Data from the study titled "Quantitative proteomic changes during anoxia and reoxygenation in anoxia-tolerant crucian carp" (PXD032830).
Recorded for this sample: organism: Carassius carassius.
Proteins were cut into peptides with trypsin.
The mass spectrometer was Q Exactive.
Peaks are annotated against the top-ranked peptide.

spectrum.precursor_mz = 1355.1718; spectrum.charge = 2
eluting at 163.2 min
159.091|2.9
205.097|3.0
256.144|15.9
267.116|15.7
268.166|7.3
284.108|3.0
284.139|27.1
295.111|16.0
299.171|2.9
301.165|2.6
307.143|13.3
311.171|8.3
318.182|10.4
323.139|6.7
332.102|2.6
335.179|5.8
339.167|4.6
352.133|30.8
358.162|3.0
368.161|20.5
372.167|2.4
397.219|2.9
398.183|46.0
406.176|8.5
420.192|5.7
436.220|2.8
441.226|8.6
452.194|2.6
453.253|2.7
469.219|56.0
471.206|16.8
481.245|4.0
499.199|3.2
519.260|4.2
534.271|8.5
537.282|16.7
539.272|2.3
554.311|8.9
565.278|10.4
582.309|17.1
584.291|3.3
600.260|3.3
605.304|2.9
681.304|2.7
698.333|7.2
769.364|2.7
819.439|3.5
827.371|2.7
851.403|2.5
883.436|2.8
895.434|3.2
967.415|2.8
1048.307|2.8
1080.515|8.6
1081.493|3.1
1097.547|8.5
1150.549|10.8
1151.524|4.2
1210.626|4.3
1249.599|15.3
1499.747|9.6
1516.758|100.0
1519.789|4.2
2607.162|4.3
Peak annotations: 307.143 (y2) | 534.271 (y4) | 605.304 (y5) | 819.439 (y7) | 1150.549 (y10) | 1249.599 (y11) | 1516.758 (y14) | 295.111 (b2) | 352.133 (b3) | 499.199 (b4) | 1499.747 (y14-NH3) | 1097.547 (y20-NH3^2+) | 267.116 (a2) | 471.206 (a4) | 268.166 (LPG internal) | 299.171 (NAL internal) | 318.182 (GFL internal) | 332.102 (C(+57.02)GN internal) | 368.161 (YGF internal) | 372.167 (WNA internal) | 398.183 (PWN internal) | 469.219 (PWNA internal) | 481.245 (YGFL internal) | 159.091 (Imm-W)
Proposed peptide: MYGFLPWNALPGIVC(+57.02)GNTLANIC(+57.02)K
Conf.: 0.99
Not ruled out: none
Modified residues: carbamidomethylation on C15 and carbamidomethylation on C23 | Theoretical neutral mass: 2708.3277 Da | Precursor mass error: +0.5 ppm | Intensity explained: 63%